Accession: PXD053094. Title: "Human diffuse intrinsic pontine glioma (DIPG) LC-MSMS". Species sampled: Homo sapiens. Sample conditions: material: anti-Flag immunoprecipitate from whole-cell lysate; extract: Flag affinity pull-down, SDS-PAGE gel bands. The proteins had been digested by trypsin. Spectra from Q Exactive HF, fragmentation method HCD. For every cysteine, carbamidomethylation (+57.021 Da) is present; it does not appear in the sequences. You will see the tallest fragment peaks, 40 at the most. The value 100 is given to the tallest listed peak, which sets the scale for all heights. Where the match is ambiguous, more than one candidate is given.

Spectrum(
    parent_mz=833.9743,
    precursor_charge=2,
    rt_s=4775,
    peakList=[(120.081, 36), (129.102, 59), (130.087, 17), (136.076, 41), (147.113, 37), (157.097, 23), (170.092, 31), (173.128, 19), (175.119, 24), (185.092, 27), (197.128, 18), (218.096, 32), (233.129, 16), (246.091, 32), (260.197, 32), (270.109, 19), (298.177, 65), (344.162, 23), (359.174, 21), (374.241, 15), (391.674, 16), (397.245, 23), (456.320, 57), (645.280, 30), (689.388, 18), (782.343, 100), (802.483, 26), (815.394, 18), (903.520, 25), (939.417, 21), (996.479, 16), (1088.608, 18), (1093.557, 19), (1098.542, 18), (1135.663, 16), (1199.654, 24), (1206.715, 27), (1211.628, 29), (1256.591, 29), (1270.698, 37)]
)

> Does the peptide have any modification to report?
The answer is yes: oxidation on M7.

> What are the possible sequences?
#1 SPLVAAM[Oxidation]QHFLPVLK (prob. 0.99)

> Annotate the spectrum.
{"imm(F)": 120.081, "y1-H2O": 129.102, "y1-NH3": 130.087, "y1": 147.113, "a2": 157.097, "b2": 185.092, "y2": 260.197, "b3": 298.177, "b4": 397.245, "y4": 456.320, "b10": 1098.542, "y10-CH4SO": 1135.663, "y10": 1199.654, "b11": 1211.628, "y11": 1270.698}

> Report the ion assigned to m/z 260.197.
m/z 260.197 represents y2, namely the last 2 residues (LK), charge 1+.

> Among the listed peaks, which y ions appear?
y1, y2, y4, y10 and y11.

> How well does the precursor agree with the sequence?
Expected m/z 833.9711; deviation +3.8 ppm.

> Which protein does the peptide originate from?
Importin-7 (IPO7, O95373), residues 168 to 182.